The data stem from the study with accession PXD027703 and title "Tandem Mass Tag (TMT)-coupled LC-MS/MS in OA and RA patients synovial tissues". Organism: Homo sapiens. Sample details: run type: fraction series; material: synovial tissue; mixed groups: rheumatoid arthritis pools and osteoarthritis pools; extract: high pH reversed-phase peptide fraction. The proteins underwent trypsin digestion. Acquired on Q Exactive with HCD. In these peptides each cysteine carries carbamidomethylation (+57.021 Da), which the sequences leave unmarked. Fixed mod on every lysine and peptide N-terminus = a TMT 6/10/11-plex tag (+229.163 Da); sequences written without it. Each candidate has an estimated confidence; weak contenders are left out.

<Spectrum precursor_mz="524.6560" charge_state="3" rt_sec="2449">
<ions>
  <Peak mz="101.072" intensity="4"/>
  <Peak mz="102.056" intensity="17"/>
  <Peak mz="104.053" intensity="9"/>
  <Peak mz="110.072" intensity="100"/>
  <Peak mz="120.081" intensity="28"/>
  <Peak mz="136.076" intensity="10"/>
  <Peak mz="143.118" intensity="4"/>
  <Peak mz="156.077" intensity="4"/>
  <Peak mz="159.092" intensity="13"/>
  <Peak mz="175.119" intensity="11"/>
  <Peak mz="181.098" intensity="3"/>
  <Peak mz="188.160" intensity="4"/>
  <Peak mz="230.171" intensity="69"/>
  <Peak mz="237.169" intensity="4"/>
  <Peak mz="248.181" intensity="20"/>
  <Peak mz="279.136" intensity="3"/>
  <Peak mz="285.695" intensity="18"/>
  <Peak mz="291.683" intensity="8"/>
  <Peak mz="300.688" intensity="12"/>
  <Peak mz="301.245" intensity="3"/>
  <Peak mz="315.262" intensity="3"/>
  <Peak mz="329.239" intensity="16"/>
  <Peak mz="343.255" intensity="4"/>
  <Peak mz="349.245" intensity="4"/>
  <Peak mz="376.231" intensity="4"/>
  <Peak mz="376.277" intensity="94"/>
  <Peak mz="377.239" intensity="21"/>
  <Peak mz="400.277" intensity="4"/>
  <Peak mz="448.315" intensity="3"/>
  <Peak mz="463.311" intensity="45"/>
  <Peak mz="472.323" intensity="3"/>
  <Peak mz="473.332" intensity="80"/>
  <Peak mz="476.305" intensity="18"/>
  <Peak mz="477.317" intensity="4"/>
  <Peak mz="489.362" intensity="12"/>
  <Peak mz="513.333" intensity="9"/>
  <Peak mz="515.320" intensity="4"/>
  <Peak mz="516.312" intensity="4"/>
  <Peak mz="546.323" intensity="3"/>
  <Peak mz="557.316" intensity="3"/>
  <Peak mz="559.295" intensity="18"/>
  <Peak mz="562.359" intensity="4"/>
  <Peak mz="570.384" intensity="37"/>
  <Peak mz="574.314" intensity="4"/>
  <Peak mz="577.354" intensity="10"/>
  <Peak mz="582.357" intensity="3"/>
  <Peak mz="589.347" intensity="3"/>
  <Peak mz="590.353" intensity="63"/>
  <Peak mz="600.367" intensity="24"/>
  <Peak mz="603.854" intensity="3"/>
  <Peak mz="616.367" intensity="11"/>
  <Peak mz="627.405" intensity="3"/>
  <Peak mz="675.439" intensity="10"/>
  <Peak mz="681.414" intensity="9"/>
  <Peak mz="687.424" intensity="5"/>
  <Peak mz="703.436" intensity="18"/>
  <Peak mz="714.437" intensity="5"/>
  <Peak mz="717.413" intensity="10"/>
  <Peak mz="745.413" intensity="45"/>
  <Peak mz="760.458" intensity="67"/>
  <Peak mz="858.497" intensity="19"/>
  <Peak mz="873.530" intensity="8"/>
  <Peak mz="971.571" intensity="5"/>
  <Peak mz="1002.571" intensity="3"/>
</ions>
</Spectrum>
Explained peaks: 102.056 is immonium E; 120.081 is immonium F; 230.171 is intact tag; 237.169 is y2 2+; 285.695 is y3 2+; 349.245 is a1; 376.277 is y1; 377.239 is b1; 448.315 is a2; 473.332 is y2; 476.305 is b2; 562.359 is a3; 570.384 is y3; 590.353 is b3; 675.439 is a4; 681.414 is y4-H2O; 703.436 is b4; 760.458 is b5; 873.530 is b6
Candidate peptides:
1. FVNLGIEPPK [90%]
Formula: C69[13C]8H124N14[15N]2O18; Calculated mass: 1570.9489 Da; Error: -1.7 ppm; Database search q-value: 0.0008; Neutral mass: 1570.946 Da; Stretches of unproven order: none